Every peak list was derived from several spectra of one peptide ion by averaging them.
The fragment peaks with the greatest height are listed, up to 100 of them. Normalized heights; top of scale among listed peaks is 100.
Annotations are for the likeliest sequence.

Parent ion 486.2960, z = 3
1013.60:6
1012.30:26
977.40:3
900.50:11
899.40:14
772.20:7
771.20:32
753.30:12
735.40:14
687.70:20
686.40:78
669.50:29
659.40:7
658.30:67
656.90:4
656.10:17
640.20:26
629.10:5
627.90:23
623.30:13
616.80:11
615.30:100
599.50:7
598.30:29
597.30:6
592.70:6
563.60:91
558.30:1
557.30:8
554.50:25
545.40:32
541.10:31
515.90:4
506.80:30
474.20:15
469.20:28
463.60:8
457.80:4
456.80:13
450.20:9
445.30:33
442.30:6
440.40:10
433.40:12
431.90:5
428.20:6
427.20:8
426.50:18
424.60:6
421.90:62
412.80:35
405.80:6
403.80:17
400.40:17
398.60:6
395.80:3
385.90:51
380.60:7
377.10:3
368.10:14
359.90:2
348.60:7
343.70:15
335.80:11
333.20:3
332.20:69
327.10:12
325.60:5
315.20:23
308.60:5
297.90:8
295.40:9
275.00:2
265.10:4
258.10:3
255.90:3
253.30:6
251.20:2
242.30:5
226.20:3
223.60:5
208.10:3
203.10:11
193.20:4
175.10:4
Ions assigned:
- 615.30: y6
- 563.60: b11 2+
- 686.40: y7
- 332.20: y3
- 658.30: b6
- 421.90: b8 2+
- 385.90: b7 2+
- 412.80: b8-H2O 2+
- 445.30: y4
- 545.40: b5
- 771.20: b7
- 506.80: b10 2+
- 598.30: y6-NH3
- 669.50: y13-H2O 2+ or y7-NH3
- 554.50: b11-H2O 2+
- 627.90: y12 2+
- 315.20: y3-NH3
- 656.10: b13 2+
- 400.40: y8 2+
- 343.70: y7 2+
- 899.40: b9
- 456.80: y9 2+
- 203.10: b2
- 450.20: b9 2+
- 427.20: y4-H2O
- 772.20: b7 iso1
- 659.40: b6 iso1
- 597.30: y6-H2O
- 175.10: a2
- 258.10: y2-NH3
- 275.00: y2
Candidates:
1. TTTIQLLAGLLGQK (0.99)
Molecular formula: C65H117N17O20
Theoretical neutral mass: 1455.8661 Da
Source protein: Midasin (mdn1, O94248)
Taxon: Schizosaccharomyces pombe
Order taken from the database: T3-Q5

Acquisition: The sample was prepared from Schizosaccharomyces pombe. Spectra were acquired by CID fragmentation. Fragment masses are of low resolution, good to about 0.5 m/z.